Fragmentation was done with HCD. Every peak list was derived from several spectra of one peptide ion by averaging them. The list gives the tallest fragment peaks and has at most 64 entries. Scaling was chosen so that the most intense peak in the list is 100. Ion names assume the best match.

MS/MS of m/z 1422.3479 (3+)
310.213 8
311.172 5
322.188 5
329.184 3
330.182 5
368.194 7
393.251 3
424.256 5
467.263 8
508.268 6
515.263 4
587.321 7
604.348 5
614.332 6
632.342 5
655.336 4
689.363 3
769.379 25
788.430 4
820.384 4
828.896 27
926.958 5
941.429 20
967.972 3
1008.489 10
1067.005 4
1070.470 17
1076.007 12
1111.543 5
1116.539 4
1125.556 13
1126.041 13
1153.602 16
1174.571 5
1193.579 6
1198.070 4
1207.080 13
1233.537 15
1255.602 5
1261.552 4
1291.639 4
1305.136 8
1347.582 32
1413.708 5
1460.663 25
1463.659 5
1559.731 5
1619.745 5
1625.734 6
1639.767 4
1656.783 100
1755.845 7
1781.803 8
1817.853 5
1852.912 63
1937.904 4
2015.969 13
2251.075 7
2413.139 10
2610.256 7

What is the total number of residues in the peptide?
It contains 37 residues.

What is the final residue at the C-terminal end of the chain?
That is arginine (R).

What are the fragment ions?
y2 = 322.19, y3 = 508.27, y4 = 655.34, y5 = 769.38, y7 = 941.43, y8 = 1070.47, y9 = 1233.54, y10 = 1347.58, y11 = 1460.66, y12 = 1559.73, y14 = 1755.85, y15 = 1852.91, y15++ = 926.96, y16 = 2015.97, y16++ = 1008.49, b7 = 632.34, b8 = 689.36, b9 = 788.43, b12 = 1153.60, b14 = 1413.71, b18++ = 967.97, b20++ = 1076.01, b22 = 2413.14, b22++ = 1207.08, b23++ = 1255.60, b24++ = 1305.14, b3-H2O = 330.18, b6-H2O = 515.26, b7-H2O = 614.33, b20-H2O++ = 1067.01, b21-H2O++ = 1116.54, b22-H2O++ = 1198.07, a7 = 604.35, int. PVI = 310.21, int. SLGA = 329.18, int. PVPV = 393.25, int. PVIN = 424.26, int. PVINY = 587.32

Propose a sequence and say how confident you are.
FSLGAGVGVVEHPYKDYDTDVYPVPVINYEGDNFWFR (99%)